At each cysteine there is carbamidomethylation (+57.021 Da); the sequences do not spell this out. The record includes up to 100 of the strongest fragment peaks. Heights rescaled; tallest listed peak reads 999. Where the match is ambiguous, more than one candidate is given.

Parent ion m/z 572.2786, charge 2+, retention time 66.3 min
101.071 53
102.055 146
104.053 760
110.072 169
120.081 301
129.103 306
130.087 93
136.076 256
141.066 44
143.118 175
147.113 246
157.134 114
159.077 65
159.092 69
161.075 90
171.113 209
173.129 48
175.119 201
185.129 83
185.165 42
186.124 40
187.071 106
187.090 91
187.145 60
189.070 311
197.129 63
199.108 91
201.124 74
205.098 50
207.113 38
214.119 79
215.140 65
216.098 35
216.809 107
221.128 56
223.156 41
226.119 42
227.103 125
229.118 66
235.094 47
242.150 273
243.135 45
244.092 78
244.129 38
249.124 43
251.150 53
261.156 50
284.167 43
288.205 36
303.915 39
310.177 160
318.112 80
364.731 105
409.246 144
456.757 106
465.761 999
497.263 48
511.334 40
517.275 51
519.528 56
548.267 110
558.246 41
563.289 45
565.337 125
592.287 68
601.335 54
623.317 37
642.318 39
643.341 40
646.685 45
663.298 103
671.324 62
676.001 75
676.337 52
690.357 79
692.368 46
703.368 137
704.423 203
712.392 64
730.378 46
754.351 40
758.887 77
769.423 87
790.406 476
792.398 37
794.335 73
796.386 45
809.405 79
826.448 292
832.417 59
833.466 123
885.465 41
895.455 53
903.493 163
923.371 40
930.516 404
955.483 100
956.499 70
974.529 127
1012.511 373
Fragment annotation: 102.055 = imm E; 104.053 = imm M; 120.081 = imm F; 129.103 = y1-H2O; 130.087 = y1-NH3; 136.076 = imm Y; 147.113 = y1; 161.075 = a2; 189.070 = b2; 244.092 = internal-GEG; 310.177 = y2; 318.112 = b3; 409.246 = y3; 565.337 = y5; 769.423 = y7; 826.448 = y8; 955.483 = y9; 1012.511 = y10
Rank 1: MGEGGFGVVYK (high, 99%)
Mods: none
Theoretical neutral mass: 1142.5430 Da
Protein match: Interleukin-1 receptor-associated kinase 4 (Irak4, Q8R4K2)
Taxon: Mus musculus
Residues the ladder does not order: G5-F6, G7-V8

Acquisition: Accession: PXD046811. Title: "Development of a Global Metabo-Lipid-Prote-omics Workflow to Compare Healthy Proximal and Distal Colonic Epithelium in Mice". The sample was obtained from Mus musculus. Digest: trypsin. The fragmentation method was HCD, and the measurements were made on Q Exactive HF-X.